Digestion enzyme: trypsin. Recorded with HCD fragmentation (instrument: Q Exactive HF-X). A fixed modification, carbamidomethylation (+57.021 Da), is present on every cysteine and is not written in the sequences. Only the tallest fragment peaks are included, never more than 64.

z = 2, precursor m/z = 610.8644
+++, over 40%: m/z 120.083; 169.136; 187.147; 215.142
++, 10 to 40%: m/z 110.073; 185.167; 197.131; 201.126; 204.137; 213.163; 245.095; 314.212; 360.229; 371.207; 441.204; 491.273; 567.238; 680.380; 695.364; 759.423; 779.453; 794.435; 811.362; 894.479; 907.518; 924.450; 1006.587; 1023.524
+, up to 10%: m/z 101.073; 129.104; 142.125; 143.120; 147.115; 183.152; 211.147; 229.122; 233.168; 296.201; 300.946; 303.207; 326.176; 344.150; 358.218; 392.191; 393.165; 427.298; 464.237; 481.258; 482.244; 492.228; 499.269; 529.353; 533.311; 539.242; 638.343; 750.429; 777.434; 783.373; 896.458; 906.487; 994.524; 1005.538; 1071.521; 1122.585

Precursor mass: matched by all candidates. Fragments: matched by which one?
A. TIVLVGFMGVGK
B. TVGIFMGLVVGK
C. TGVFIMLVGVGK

(A)
Number of matched b and y ions: 13 for A, 4 for B and 4 for C.

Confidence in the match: 99%
Interpreted peaks:
- 120.083: F immonium
- 129.104: y1-H2O
- 147.115: y1
- 185.167: internal IV-CO
- 187.147: a2
- 197.131: b2-H2O
- 204.137: y2
- 213.163: internal IV
- 215.142: b2
- 296.201: b3-H2O
- 303.207: y3
- 314.212: b3
- 360.229: y4
- 393.165: internal GFMG
- 427.298: b4
- 491.273: y5
- 638.343: y6
- 695.364: y7
- 794.435: y8
- 907.518: y9
- 1006.587: y10